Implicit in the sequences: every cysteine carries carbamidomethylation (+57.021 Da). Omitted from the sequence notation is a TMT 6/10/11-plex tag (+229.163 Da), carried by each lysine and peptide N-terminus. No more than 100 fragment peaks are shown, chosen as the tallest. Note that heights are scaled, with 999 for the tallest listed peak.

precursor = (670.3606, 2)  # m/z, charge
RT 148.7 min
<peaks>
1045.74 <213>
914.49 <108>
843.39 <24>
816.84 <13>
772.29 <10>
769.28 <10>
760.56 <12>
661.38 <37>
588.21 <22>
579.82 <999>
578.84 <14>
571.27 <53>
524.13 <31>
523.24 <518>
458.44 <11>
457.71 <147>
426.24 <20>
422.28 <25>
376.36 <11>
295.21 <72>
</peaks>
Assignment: DILSNAAMLY, probability 99%
Formula: C57[13C]4H99N12[15N]O18S; Theoretical neutral mass: 1338.7056 Da; Mass error: +0.8 ppm; Backbone bonds with an ion: 4 of 9; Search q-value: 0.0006; Organism: Paratrimastix pyriformis; Measured neutral mass: 1338.707 Da; Cleavage: one end was not made by the enzyme
Fragment assignments:
1045.74	b8
914.49	b7
295.21	y2
571.27	b3
661.38	p-18^2+
843.39	b6
426.24	y3

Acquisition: Sample from Paratrimastix pyriformis. Experimental condition: material: cells; tmt channels: differential centrifugation subcellular fractions (LOPIT). Digestion: trypsin. Recorded with CID fragmentation (instrument: Orbitrap Fusion). Fragment masses are of low resolution, good to about 0.5 m/z.